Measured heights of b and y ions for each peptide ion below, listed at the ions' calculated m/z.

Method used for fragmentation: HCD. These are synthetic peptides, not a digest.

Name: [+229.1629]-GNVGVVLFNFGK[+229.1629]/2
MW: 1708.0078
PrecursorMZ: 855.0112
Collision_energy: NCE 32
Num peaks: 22
287.192 18 b1
376.276 32 y1
401.235 53 b2
433.297 61 y2
500.303 70 b3
557.324 49 b4
580.366 43 y3
656.393 100 b5
694.409 62 y4
755.461 96 b6
841.477 75 y5
868.545 70 b7
954.561 78 y6
1015.614 33 b8
1053.629 66 y7
1129.657 27 b9
1152.698 13 y8
1209.719 57 y9
1276.725 15 b10
1308.788 13 y10
1333.747 8 b11
1422.831 7 y11

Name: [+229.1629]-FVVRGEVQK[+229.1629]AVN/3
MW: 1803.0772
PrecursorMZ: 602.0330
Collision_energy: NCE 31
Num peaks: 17
133.061 47 y1
232.129 21 y2
366.242 79 b4²⁺
377.239 32 b1
394.753 11 b5²⁺
459.274 100 b6²⁺
476.307 26 b2
508.808 16 b7²⁺
572.837 32 b8²⁺
575.375 32 b3
660.424 32 y4
664.896 16 y10²⁺
714.430 58 y11²⁺
786.985 11 b10²⁺
788.483 74 y5
887.551 16 y6
1073.615 16 y8

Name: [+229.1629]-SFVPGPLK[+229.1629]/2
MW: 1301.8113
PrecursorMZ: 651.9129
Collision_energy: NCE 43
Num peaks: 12
317.202 70 b1
370.747 2 y5²⁺
376.276 44 y1
464.271 100 b2
489.360 5 y2
563.339 33 b3
586.413 24 y3
643.434 23 y4
660.392 1 b4
717.413 4 b5
740.487 60 y5
839.555 3 y6

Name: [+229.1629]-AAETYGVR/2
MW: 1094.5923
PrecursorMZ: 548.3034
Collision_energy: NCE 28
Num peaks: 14
175.119 100 y1
274.187 4 y2
301.207 33 b1
331.209 6 y3
372.244 12 b2
494.272 7 y4
501.287 49 b3
595.320 50 y5
602.335 24 b4
724.362 9 y6
765.398 23 b5
795.400 19 y7
822.419 53 b6
921.488 38 b7

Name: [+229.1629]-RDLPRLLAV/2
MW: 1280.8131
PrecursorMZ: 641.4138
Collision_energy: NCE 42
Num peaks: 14
118.086 14 y1
189.123 23 y2
356.221 8 b4²⁺
386.271 32 b1
434.272 49 b5²⁺
490.814 11 b6²⁺
501.298 72 b2
547.356 28 b7²⁺
582.874 19 b8²⁺
614.382 10 b3
668.445 31 y6
711.435 6 b4
781.529 100 y7
896.556 32 y8

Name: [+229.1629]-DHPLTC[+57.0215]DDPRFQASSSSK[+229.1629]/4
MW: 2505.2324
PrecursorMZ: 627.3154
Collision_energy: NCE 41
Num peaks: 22
241.632 4 b2²⁺
290.158 3 b3²⁺
345.197 26 b1
346.700 2 b4²⁺
376.276 5 y1
463.308 7 y2
482.256 71 b2
550.340 6 y3
579.309 3 b3
592.266 3 b8²⁺
613.838 1 y9²⁺
637.372 6 y4
662.365 100 y10²⁺
692.393 4 b4
724.404 7 y5
795.441 5 y6
857.407 2 y13²⁺
907.931 5 y14²⁺
923.500 2 y7
964.473 1 y15²⁺
1070.568 3 y8
1183.525 3 b8

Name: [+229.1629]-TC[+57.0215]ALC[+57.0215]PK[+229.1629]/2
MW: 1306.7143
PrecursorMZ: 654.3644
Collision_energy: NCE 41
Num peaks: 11
331.218 18 b1
376.276 26 y1
473.328 100 y2
491.249 29 b2
562.286 50 b3
633.359 28 y3
675.370 39 b4
746.443 13 y4
817.480 5 y5
835.400 32 b5
977.511 10 y6

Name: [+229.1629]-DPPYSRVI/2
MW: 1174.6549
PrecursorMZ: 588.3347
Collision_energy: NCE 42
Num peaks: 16
132.102 2 y1
231.170 4 y2
345.197 100 b1
367.713 2 y6²⁺
387.271 2 y3
416.240 1 y7²⁺
442.250 24 b2
473.253 8 b6²⁺
474.303 2 y4
522.787 2 b7²⁺
539.303 2 b3
637.367 4 y5
702.366 12 b4
734.420 10 y6
789.398 4 b5
831.472 99 y7